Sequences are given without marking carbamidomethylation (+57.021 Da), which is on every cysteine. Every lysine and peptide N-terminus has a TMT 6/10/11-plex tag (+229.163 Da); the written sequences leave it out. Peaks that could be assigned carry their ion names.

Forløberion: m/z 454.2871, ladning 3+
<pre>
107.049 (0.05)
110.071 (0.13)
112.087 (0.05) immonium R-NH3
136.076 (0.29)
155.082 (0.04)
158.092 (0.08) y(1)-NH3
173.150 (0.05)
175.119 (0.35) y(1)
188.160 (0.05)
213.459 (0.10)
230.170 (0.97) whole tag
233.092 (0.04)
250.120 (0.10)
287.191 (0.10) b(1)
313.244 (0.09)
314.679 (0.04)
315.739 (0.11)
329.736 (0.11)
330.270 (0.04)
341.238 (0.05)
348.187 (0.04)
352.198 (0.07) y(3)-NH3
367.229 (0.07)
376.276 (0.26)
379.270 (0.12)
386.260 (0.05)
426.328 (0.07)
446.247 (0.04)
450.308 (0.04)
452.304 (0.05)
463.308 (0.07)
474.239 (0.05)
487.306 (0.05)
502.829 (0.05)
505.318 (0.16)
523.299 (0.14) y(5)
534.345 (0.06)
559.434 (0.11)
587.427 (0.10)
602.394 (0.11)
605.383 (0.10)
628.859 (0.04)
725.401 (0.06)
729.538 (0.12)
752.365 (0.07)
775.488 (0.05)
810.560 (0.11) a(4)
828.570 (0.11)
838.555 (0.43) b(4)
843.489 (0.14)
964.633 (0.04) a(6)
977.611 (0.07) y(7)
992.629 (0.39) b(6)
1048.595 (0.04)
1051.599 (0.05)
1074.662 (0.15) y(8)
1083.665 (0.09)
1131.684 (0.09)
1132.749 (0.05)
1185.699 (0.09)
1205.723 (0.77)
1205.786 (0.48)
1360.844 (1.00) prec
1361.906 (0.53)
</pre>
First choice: GPPKPGPPR 98%
Modified residues: only the fixed ones
Calculated monoisotopic mass: 1359.8392 Da
Precursor error: +0.2 ppm
Backbone bonds with an ion: 5 of 8
Protein match: E3 ubiquitin-protein ligase RNF31 (RNF31, Q96EP0)
Residues: 455-463
Residues the ladder does not order: P3-K4, P5-G6

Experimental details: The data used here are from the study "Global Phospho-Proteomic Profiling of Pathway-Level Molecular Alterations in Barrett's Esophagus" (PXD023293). Origin (species): Homo sapiens. The sample: material: esophageal biopsy; multiplexed: Barrett's esophagus, paired adjacent normal and non-Barrett's control biopsies. The protease here was trypsin. Instrument for these spectra: Q Exactive HF-X. Note that fragments of known charge are reported as if singly charged.